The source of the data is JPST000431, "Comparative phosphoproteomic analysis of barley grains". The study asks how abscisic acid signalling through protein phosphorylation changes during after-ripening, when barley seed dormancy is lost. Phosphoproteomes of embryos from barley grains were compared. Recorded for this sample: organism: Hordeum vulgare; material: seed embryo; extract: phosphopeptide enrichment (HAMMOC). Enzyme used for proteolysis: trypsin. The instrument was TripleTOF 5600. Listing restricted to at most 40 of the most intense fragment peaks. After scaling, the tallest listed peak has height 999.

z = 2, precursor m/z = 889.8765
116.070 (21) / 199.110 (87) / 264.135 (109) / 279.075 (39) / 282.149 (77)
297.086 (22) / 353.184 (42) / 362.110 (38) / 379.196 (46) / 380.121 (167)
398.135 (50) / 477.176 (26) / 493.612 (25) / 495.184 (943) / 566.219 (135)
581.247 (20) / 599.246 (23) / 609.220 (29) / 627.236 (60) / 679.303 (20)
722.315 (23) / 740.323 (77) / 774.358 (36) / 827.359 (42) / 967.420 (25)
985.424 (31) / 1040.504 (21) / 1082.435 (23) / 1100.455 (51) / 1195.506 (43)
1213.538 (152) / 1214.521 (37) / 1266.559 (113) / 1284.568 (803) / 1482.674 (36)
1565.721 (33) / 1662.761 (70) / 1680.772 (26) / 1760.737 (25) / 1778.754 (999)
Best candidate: EDASSHISGTDLAPTT(+79.97)P, probability 99%
Mods: phosphorylation on T16
Formula: C70H112N19O33P
Intensity explained: 88%
Cleavages seen: 10 of 16
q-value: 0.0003
Measured neutral mass: 1777.738 Da
Order taken from the database: E1-H6, G9-T10
Fragment ions:
| m/z | ion |
|---|---|
| 116.070 | y1 |
| 199.110 | y2-98 |
| 279.075 | y2-18 |
| 297.086 | y2 |
| 380.121 | y3-18 |
| 398.135 | y3 |
| 477.176 | y4-18 |
| 495.184 | y4 |
| 566.219 | y5 |
| 599.246 | a6 |
| 609.220 | b6-18 |
| 627.236 | b6 |
| 679.303 | y6 |
| 722.315 | b7-18 |
| 740.323 | b7 |
| 827.359 | b8 |
| 967.420 | b10-18 |
| 985.424 | b10 |
| 1082.435 | b11-18 |
| 1100.455 | b11 |
| 1195.506 | b12-18 |
| 1213.538 | b12 |
| 1266.559 | b13-18 |
| 1284.568 | b13 |
| 1482.674 | b15 |
| 1565.721 | b16-98 |
| 1778.754 | parent |